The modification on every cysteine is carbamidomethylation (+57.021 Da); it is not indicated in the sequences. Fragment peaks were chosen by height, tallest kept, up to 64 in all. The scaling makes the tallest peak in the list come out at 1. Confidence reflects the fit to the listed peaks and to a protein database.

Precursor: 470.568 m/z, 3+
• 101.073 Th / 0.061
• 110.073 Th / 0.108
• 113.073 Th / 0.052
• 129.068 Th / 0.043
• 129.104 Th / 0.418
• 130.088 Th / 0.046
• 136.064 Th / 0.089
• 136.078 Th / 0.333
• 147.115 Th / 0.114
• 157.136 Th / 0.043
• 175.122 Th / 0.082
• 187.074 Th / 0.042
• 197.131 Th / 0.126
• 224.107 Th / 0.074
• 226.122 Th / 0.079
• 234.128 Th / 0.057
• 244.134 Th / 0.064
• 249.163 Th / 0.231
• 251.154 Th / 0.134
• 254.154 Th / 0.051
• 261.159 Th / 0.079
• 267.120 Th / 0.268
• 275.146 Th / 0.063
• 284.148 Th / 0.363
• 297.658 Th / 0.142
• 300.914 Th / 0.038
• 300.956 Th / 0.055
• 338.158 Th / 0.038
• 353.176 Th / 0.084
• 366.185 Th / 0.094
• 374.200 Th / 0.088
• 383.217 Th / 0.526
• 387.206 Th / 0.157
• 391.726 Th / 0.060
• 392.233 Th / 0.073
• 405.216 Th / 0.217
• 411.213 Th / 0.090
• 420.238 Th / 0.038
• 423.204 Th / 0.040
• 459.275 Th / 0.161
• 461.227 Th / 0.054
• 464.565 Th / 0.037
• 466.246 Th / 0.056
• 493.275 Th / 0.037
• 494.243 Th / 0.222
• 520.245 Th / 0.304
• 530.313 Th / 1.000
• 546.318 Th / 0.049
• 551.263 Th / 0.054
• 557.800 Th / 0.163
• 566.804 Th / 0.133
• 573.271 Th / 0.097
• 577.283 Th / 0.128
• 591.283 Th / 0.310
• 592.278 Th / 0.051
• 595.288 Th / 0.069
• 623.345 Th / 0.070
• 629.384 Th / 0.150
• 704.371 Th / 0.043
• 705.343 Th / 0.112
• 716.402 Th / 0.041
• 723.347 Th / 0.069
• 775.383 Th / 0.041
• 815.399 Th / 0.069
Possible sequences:
1) LHDGATQ[-17.0265]LADGSNK: 0.70
2) another sequence or form: 0.30
Measured neutral mass: 1408.682 Da
Fragment assignments:
• 101.073 Th / 0.061 = ?
• 110.073 Th / 0.108 = immonium H
• 113.073 Th / 0.052 = ?
• 129.068 Th / 0.043 = ?
• 129.104 Th / 0.418 = y1-H2O
• 130.088 Th / 0.046 = y1-NH3
• 136.064 Th / 0.089 = ?
• 136.078 Th / 0.333 = ?
• 147.115 Th / 0.114 = y1
• 157.136 Th / 0.043 = ?
• 175.122 Th / 0.082 = ?
• 187.074 Th / 0.042 = ?
• 197.131 Th / 0.126 = ?
• 224.107 Th / 0.074 = ?
• 226.122 Th / 0.079 = ?
• 234.128 Th / 0.057 = ?
• 244.134 Th / 0.064 = y2-NH3
• 249.163 Th / 0.231 = ?
• 251.154 Th / 0.134 = b2
• 254.154 Th / 0.051 = ?
• 261.159 Th / 0.079 = y2
• 267.120 Th / 0.268 = ?
• 275.146 Th / 0.063 = ?
• 284.148 Th / 0.363 = ?
• 297.658 Th / 0.142 = ?
• 300.914 Th / 0.038 = ?
• 300.956 Th / 0.055 = ?
• 338.158 Th / 0.038 = ?
• 353.176 Th / 0.084 = ?
• 366.185 Th / 0.094 = b3
• 374.200 Th / 0.088 = ?
• 383.217 Th / 0.526 = ?
• 387.206 Th / 0.157 = y4-H2O
• 391.726 Th / 0.060 = ?
• 392.233 Th / 0.073 = ?
• 405.216 Th / 0.217 = y4
• 411.213 Th / 0.090 = ?
• 420.238 Th / 0.038 = ?
• 423.204 Th / 0.040 = b4
• 459.275 Th / 0.161 = ?
• 461.227 Th / 0.054 = ?
• 464.565 Th / 0.037 = precursor-H2O(3+)
• 466.246 Th / 0.056 = a5
• 493.275 Th / 0.037 = ?
• 494.243 Th / 0.222 = b5
• 520.245 Th / 0.304 = y5
• 530.313 Th / 1.000 = ?
• 546.318 Th / 0.049 = ?
• 551.263 Th / 0.054 = ?
• 557.800 Th / 0.163 = ?
• 566.804 Th / 0.133 = ?
• 573.271 Th / 0.097 = y6-H2O
• 577.283 Th / 0.128 = b6-H2O
• 591.283 Th / 0.310 = y6
• 592.278 Th / 0.051 = ?
• 595.288 Th / 0.069 = b6
• 623.345 Th / 0.070 = ?
• 629.384 Th / 0.150 = ?
• 704.371 Th / 0.043 = y7
• 705.343 Th / 0.112 = precursor(2+)
• 716.402 Th / 0.041 = ?
• 723.347 Th / 0.069 = ?
• 775.383 Th / 0.041 = ?
• 815.399 Th / 0.069 = y8

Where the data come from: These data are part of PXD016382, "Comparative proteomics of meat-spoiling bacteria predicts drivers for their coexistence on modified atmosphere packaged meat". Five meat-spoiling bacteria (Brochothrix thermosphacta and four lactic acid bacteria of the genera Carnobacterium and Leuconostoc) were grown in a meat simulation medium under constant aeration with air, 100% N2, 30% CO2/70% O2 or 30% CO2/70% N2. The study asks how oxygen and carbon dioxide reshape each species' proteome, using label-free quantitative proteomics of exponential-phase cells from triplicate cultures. Sample details: material: bacterial cells; medium: meat simulation medium; time: exponential growth phase. The proteins were cleaved with trypsin. Tandem mass spectra were obtained on Q Exactive HF-X by means of HCD fragmentation.